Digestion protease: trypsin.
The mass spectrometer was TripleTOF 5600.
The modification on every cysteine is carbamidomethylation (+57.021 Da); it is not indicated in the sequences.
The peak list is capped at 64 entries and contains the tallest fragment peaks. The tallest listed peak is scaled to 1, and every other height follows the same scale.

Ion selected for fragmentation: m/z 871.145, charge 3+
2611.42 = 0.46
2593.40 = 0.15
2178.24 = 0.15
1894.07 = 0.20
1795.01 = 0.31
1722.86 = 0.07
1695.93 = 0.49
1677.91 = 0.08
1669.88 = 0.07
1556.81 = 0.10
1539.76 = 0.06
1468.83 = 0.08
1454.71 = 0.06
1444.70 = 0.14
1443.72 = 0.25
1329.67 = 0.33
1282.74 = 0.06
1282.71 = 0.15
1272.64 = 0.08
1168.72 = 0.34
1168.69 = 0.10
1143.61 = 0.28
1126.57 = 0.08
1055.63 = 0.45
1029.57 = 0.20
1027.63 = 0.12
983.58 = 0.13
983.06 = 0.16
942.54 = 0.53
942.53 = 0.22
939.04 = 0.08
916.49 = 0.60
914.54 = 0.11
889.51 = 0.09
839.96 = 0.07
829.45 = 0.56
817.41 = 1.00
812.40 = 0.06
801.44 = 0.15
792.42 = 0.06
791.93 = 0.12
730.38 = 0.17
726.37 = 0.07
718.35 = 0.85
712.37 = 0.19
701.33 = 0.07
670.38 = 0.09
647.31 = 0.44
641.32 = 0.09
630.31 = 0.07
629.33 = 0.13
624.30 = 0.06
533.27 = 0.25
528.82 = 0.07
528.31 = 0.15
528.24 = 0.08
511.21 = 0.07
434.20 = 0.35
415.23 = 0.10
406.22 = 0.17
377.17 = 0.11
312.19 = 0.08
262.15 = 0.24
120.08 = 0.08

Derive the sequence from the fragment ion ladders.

A precursor at m/z 871.145 with charge 3+ means a neutral mass of 2610.413 Da.

Stepping through the y ions from the C-terminus, beginning from water plus a proton (19.018):
y2 262.15: +243.13 = a gap (could be D + K, or R + S, in either order)
y3 377.17: +115.02 = D
y4 434.20: +57.03 = G
y5 533.27: +99.07 = V
y6 647.31: +114.04 = N
y7 718.35: +71.04 = A
y8 817.41: +99.06 = V
y9 916.49: +99.08 = V
y10 1029.57: +113.08 = L/I
y11 1143.61: +114.04 = N
y12 1272.64: +129.03 = E
y13 1329.67: +57.03 = G
y14 1443.72: +114.05 = N
y15 1556.81: +113.09 = L/I
y16 1669.88: +113.07 = L/I
Spacing between the final y ion and MH+: 941.54 = an unassigned stretch

b series, read from the N-terminus, starting from a proton (1.007):
b? 629.33: +628.32 = an unassigned stretch
b? 730.38: +101.05 = T
b? 829.45: +99.07 = V
b? 942.53: +113.08 = L/I
b? 1055.63: +113.10 = L/I
b? 1168.72: +113.09 = L/I
b? 1468.83: +300.11 = a gap (could be H + Y, or N + W, in either order)
b? 1795.01: +326.18 = an unassigned stretch
b? 1894.07: +99.06 = V
b? 2178.24: +284.17 = a gap (could be Q + R, in either order)

Reading, N- to C-terminus: [628.32]TVLLLNGENLVVANVGD[243.13] (unresolved stretches are given as masses). Leu and Ile weigh the same, so both are written L.

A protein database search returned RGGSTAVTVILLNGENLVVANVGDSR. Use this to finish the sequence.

Gap 628.32 -> RGGSTAV (628.329)
Gap 243.13 -> SR (243.133)
Whole peptide: calculated 2610.409 Da, measured 2610.413.

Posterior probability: 0.99
Peak identities: {"y2": 262.15, "y3": 377.17, "y4": 434.20, "y5": 533.27, "y6": 647.31, "y7": 718.35, "y8": 817.41, "y9": 916.49, "y10": 1029.57, "y11": 1143.61, "y12": 1272.64, "y13": 1329.67, "y14": 1443.72, "y15": 1556.81, "y16": 1669.88, "b7": 629.33, "b8": 730.38, "b9": 829.45, "b9++": 415.23, "b10": 942.53, "b11": 1055.63, "b11++": 528.31, "b12": 1168.72, "b13": 1282.74, "b14++": 670.38, "b15": 1468.83, "b16++": 791.93, "b17": 1695.93, "b18": 1795.01, "b19": 1894.07, "b20++": 983.06, "b22": 2178.24, "y7-NH3": 701.33, "y11-NH3": 1126.57, "y15-NH3": 1539.76, "b8-H2O": 712.37, "b9-H2O++": 406.22, "b17-H2O": 1677.91, "b17-NH3++": 839.96, "b19-NH3++": 939.04, "a10": 914.54, "a11": 1027.63, "p": 2611.42}